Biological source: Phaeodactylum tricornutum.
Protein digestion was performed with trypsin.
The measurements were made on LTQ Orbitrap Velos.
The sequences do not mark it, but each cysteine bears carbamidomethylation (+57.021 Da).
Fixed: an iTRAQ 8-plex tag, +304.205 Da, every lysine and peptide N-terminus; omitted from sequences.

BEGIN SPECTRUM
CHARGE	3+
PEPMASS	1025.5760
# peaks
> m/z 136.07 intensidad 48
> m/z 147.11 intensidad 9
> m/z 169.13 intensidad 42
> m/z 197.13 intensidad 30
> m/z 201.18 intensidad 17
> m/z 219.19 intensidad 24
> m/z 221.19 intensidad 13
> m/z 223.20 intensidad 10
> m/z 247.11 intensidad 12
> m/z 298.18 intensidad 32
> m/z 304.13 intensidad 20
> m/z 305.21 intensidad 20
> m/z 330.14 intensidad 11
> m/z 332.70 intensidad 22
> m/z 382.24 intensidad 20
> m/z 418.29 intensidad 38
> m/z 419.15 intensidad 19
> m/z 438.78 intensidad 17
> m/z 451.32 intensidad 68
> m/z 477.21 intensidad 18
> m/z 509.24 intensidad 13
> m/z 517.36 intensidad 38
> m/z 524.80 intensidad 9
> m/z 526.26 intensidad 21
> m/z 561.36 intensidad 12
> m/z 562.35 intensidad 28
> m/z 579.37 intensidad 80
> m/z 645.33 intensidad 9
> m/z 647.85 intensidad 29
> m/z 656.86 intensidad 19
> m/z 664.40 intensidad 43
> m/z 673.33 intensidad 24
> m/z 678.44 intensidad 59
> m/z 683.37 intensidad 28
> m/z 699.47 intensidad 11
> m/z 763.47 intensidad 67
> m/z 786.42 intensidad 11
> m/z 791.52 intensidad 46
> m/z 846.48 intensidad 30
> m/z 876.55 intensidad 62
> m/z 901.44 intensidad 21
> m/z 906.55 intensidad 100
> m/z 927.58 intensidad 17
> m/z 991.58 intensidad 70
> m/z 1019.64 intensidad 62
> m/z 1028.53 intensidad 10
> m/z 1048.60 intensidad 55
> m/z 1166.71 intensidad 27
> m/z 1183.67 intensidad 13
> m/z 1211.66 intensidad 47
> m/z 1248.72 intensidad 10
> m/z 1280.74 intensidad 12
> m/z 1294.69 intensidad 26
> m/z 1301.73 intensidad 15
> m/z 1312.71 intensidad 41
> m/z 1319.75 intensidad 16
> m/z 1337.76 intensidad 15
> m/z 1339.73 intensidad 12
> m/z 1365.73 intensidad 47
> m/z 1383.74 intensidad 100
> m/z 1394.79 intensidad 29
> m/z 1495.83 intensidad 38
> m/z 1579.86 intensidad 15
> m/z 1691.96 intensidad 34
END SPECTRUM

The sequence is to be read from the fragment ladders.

Precursor: m/z 1025.5760; charge: 3+; neutral mass: 3073.706 Da.

Starting from water plus a proton (19.018), the y series reads from the C-terminus:
y1 451.32: +432.30 = K(+304.21)
y2 579.37: +128.05 = Q
y3 678.44: +99.07 = V
y4 791.52: +113.08 = L/I
y5 906.55: +115.03 = D
y6 1019.64: +113.09 = L/I
y7 1166.71: +147.07 = F
y8 1280.74: +114.03 = N
y9 1337.76: +57.02 = G
y10 1394.79: +57.03 = G
y11 1495.83: +101.04 = T
y13 1691.96: +196.13 = tentatively P + V, order unknown
Delta (MH+ - last y): 1382.75 = a gap, not read here

We read the b series from the N-terminus, starting from a proton (1.007):
b1 418.29: +417.28 = L/I with the terminal +304.21
b2 517.36: +99.07 = V
b3 664.40: +147.04 = M(+15.99)
b4 763.47: +99.07 = V
b5 876.55: +113.08 = L/I
b6 991.58: +115.03 = D
b7 1048.60: +57.02 = G
b8 1211.66: +163.06 = Y
b9 1312.71: +101.05 = T
b10 1383.74: +71.03 = A
b12 1579.86: +196.12 = tentatively P + V, order unknown

Putting the steps together: LVM[+15.9949]VLDGYTA[196.12]TGGNFLDLVQK. This is not a full sequence. Each L may be isoleucine.

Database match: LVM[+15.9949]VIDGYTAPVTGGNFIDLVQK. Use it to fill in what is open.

- PV: calculated 196.121, observed 196.12
Peptide mass: 3073.698 Da (calculated).

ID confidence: almost certain, 99%
Labelled peaks:
y1 451.32
y2 579.37
y3 678.44
y4 791.52
y5 906.55
y6 1019.64
y7 1166.71
y8 1280.74
y9 1337.76
y10 1394.79
y11 1495.83
y13 1691.96
y13^2 846.48
b1 418.29
b2 517.36
b3 664.40
b4 763.47
b5 876.55
b6 991.58
b7 1048.60
b8 1211.66
b9 1312.71
b10 1383.74
b12 1579.86
y2-H2O 561.36
y2-NH3 562.35
y9-H2O 1319.75
b4-CH4SO 699.47
b6-CH4SO 927.58
b9-CH4SO 1248.72
b9-H2O 1294.69
b10-H2O 1365.73
int(PV-CO) 169.13
int(PV) 197.13
int(PVT) 298.18
int(TGGN) 330.14
int(PVTGGN) 526.26
imm Y 136.07
whole tag 305.21